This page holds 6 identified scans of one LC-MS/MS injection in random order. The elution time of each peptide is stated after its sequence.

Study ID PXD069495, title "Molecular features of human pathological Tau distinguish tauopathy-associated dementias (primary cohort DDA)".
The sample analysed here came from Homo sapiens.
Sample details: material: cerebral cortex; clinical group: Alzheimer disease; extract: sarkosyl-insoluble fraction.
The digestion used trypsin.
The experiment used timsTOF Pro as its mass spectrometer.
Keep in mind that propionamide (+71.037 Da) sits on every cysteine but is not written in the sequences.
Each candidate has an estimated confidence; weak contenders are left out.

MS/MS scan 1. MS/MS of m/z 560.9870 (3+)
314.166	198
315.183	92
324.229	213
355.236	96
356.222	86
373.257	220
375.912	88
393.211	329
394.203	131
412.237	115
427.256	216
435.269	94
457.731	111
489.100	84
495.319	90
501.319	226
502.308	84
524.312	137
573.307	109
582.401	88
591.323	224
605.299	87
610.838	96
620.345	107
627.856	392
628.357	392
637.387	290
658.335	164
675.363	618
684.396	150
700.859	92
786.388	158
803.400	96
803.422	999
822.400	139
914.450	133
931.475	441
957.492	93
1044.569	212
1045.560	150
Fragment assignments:
| m/z | ion |
|---|---|
| 314.166 | b3 |
| 324.229 | int(LLP) |
| 355.236 | int(LLQ) |
| 356.222 | int(ELL) |
| 373.257 | y3 |
| 427.256 | b4 |
| 457.731 | y7-NH3++ |
| 501.319 | y4 |
| 524.312 | b5 |
| 627.856 | y10++ |
| 628.357 | y10++ M+1 |
| 637.387 | b6 |
| 658.335 | y5-NH3 |
| 675.363 | y5 |
| 684.396 | y11++ |
| 786.388 | y6-NH3 |
| 803.422 | y6 |
| 914.450 | y7-NH3 |
| 931.475 | y7 |
| 1044.569 | y8 |
Putative peptide: AELLPLLQQCQVVR [0.99]
RT (min): 79.7

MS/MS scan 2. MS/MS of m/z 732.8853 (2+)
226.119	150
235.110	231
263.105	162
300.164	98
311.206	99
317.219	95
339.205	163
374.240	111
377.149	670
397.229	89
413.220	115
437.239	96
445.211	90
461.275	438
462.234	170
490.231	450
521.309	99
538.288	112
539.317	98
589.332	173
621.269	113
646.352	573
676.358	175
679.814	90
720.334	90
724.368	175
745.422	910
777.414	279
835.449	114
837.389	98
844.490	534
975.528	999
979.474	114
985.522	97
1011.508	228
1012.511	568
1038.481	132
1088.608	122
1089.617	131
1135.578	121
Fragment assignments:
| m/z | ion |
|---|---|
| 235.110 | a2 |
| 263.105 | b2 |
| 317.219 | y3 |
| 374.240 | y4 |
| 377.149 | b3 |
| 461.275 | y5 |
| 462.234 | a4 |
| 490.231 | b4 |
| 589.332 | y6 |
| 621.269 | b5 |
| 646.352 | y7 |
| 720.334 | b6 |
| 724.368 | prec-NH3++ |
| 745.422 | y8 |
| 844.490 | y9 |
| 975.528 | y10 |
| 1088.608 | y11 |
| 1089.617 | y11 M+1 |
Putative peptide: DFNIMVVGQSGLGK [0.99]
RT (min): 77.1

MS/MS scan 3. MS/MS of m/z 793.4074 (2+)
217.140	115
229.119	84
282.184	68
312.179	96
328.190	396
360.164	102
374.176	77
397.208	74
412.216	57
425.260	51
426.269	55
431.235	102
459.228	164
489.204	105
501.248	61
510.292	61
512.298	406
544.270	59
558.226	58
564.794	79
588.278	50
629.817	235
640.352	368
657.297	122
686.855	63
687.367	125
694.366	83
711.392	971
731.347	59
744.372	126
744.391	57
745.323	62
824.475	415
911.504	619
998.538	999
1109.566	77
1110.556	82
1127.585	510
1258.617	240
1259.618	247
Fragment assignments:
| m/z | ion |
|---|---|
| 229.119 | int(DL) |
| 312.179 | y2 |
| 328.190 | b3 |
| 374.176 | int(LME) |
| 425.260 | y3 |
| 431.235 | a4 |
| 459.228 | b4 |
| 489.204 | int(DLME) |
| 512.298 | y4 |
| 588.278 | b5 |
| 629.817 | y11++ |
| 640.352 | y5 |
| 657.297 | b6-H2O |
| 694.366 | y6-NH3 |
| 711.392 | y6 |
| 824.475 | y7 |
| 911.504 | y8 |
| 998.538 | y9 |
| 1109.566 | y10-H2O |
| 1110.556 | y10-NH3 |
| 1127.585 | y10 |
| 1258.617 | y11 |
| 1259.618 | y11 M+1 |
Putative peptide: VDLMESSIAQSIHR [0.99]
RT (min): 56.7

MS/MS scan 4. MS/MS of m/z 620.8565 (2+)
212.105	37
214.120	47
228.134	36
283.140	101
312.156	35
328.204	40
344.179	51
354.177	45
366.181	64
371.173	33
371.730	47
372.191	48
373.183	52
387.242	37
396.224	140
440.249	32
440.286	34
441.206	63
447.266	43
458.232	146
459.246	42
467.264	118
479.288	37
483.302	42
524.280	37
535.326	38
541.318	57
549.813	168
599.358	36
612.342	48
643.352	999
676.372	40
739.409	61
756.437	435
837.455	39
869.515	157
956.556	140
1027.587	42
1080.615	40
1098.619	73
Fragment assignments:
| m/z | ion |
|---|---|
| 214.120 | b3 |
| 354.177 | b5-H2O |
| 372.191 | b5 |
| 441.206 | y4-NH3 |
| 458.232 | y4 |
| 467.264 | b6-H2O |
| 549.813 | y11++ |
| 612.342 | prec-NH3++ |
| 643.352 | y6 |
| 739.409 | y7-NH3 |
| 756.437 | y7 |
| 869.515 | y8 |
| 956.556 | y9 |
| 1027.587 | y10 |
| 1080.615 | y11-H2O |
| 1098.619 | y11 |
Putative peptide: AAAASILGKPADR [0.99]
RT (min): 25.1

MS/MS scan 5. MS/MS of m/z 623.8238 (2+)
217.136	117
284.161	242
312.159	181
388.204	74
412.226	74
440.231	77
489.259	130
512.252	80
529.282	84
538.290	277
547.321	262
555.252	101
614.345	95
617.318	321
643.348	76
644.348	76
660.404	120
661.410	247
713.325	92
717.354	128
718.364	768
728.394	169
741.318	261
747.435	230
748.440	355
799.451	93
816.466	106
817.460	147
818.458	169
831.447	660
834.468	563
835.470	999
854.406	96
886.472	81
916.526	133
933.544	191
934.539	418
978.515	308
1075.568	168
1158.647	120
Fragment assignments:
| m/z | ion |
|---|---|
| 489.259 | y3 |
| 512.252 | b5-NH3 |
| 529.282 | b5 |
| 538.290 | y8++ |
| 617.318 | y4 |
| 718.364 | y5 |
| 831.447 | y6 |
| 978.515 | y7 |
| 1075.568 | y8 |
Putative peptide: GNPFLTQWQR [0.99]
RT (min): 58.7

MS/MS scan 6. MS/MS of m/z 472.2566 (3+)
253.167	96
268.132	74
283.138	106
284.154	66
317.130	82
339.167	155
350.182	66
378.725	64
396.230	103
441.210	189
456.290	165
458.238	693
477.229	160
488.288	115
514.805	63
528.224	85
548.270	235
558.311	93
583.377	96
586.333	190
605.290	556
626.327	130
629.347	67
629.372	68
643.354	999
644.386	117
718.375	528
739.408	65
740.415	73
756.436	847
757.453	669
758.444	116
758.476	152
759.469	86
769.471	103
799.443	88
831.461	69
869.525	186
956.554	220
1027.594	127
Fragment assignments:
| m/z | ion |
|---|---|
| 317.130 | b3 |
| 378.725 | y7++ |
| 441.210 | y4-NH3 |
| 458.238 | y4 |
| 528.224 | b6-H2O |
| 586.333 | y5 |
| 626.327 | y6-NH3 |
| 643.354 | y6 |
| 739.408 | y7-NH3 |
| 756.436 | y7 |
| 869.525 | y8 |
| 956.554 | y9 |
| 1027.594 | y10 |
Putative peptide: CAAAASILGKPADR [0.99]
RT (min): 30.4